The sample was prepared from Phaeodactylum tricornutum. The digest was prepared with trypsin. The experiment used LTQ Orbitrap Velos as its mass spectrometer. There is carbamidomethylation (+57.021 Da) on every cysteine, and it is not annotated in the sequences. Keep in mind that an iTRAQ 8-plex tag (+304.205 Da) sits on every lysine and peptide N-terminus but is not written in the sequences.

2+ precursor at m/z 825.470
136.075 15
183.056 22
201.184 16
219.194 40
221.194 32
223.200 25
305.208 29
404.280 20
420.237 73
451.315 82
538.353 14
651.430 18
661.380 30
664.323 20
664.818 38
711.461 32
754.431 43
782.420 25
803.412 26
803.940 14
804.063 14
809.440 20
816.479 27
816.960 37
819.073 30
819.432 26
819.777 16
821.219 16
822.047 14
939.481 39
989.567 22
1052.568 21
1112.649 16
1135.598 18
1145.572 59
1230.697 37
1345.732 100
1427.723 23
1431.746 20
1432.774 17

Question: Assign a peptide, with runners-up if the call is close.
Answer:
1) DQIYDIFK (95%)

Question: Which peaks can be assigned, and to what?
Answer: 136.075 -> Imm-Y, 420.237 -> b1, 451.315 -> y1, 661.380 -> b3, 711.461 -> y3, 816.479 -> precursor-H2O²⁺, 816.960 -> precursor-NH3²⁺, 939.481 -> b5, 989.567 -> y5, 1052.568 -> b6, 1230.697 -> y7

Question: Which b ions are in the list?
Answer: b1, b3, b5 and b6.

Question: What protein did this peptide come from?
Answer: RNA helicase (PTTT1_LOCUS44432, A0A8J9X627), residues 113 to 120.

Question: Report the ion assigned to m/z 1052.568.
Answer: The ion observed at m/z 1052.568 is b6. It represents the first 6 residues (DQIYDI), charge 1+.

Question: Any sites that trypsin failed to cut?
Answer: Count: 0.